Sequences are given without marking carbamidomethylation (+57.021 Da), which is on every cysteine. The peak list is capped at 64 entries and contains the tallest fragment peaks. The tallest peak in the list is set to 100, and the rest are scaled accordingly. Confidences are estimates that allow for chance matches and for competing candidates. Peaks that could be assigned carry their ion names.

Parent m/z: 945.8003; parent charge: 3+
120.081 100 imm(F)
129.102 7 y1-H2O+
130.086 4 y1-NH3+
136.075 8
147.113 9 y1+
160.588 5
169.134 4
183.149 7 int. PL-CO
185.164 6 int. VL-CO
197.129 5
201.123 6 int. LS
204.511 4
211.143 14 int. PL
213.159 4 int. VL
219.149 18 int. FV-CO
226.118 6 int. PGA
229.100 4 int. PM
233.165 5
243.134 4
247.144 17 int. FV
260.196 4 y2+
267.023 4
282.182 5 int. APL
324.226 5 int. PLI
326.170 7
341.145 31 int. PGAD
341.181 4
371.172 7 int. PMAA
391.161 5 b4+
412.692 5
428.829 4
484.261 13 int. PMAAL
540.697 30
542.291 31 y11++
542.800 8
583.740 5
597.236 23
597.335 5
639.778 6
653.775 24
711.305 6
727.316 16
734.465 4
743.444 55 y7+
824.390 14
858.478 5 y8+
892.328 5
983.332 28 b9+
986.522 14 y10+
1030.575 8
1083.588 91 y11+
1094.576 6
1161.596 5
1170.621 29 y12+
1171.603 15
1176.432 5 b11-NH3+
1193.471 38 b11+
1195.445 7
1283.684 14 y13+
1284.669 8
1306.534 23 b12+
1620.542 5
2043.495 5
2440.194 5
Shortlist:
1) AFGDSNCCAPLIFVLSPGADPMAALLK | 90%
Chemical formula: C126H199N31O37S3
Calculated monoisotopic mass: 2834.3805 Da
Mass error: -0.5 ppm
Explained intensity: 70%
Organism: Homo sapiens

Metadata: Sample from Homo sapiens. Proteins were digested with trypsin. Spectra were acquired by HCD fragmentation.